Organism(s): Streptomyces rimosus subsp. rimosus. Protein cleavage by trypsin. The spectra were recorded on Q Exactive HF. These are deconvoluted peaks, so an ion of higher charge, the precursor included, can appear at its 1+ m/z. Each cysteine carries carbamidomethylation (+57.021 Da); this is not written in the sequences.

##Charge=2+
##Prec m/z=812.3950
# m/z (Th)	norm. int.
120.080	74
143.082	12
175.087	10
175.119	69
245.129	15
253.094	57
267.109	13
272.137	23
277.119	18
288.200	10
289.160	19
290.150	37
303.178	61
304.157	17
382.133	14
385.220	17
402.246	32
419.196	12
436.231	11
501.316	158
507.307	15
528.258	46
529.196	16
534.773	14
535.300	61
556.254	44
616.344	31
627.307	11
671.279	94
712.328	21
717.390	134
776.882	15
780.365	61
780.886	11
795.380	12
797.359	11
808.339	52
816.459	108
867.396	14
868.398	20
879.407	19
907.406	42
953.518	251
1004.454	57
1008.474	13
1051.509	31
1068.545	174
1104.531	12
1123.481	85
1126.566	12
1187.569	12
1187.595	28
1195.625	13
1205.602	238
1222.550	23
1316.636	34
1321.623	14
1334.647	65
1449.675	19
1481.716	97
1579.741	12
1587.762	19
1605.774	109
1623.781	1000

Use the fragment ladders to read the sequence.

Precursor (2+) at m/z 812.3950: neutral mass 1622.775 Da.

The y ladder begins at 19.018 (water plus a proton) and is read from the C-terminus:
y1 175.119: +156.101 = R
y2 289.160: +114.041 = N
y3 402.246: +113.086 = L/I
y4 501.316: +99.070 = V
y5 616.344: +115.028 = D
y6 717.390: +101.046 = T
y7 816.459: +99.069 = V
y8 953.518: +137.059 = H
y9 1068.545: +115.027 = D
y10 1205.602: +137.057 = H
y11 1334.647: +129.045 = E
y12 1481.716: +147.069 = F
MH+ minus the last y ion: 142.07 = tentatively A + A

b series, N-terminal residue first, counted from a proton (1.007):
b2 143.082: +142.075 = tentatively A + A
b3 290.150: +147.068 = F
b4 419.196: +129.046 = E
b5 556.254: +137.058 = H
b6 671.279: +115.025 = D
b7 808.339: +137.060 = H
b8 907.406: +99.067 = V
b10 1123.481: +216.075 = a gap, perhaps D + T, or E + S
b11 1222.550: +99.069 = V
b13 1449.675: +227.125 = a gap, perhaps A + R, or L/I + N, or Q + V
How far from the last b ion to MH+ minus water? 156.10 = R

These steps get as far as <142.075>FEHDHVTDVLNR, leaving the gaps open. Leu and Ile weigh the same, so both are written L.

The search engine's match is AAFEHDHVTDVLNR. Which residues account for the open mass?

142.075: AA, 142.074 by calculation
Its calculated mass is 1622.780 Da, and the precursor gives 1622.775.

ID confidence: 0.99
Identified fragments: 1623.781: p; 953.518: y8; 1205.602: y10; 1068.545: y9; 501.316: y4; 717.390: y6; 816.459: y7; 1481.716: y12; 671.279: b6; 1123.481: b10; 120.080: imm(F); 175.119: y1; 1334.647: y11; 253.094: HD internal; 808.339: b7; 528.258: a5; 556.254: b5; 907.406: b8; 290.150: b3; 1316.636: y11-H2O; 402.246: y3; 616.344: y5; 1187.595: y10-H2O; 272.137: b3-H2O; 1222.550: b11; 1449.675: b13; 289.160: y2; 879.407: a8; 277.119: FE internal; 385.220: y3-NH3; 776.882: y13++; 534.773: y9++; 267.109: EH internal; 419.196: b4; 143.082: b2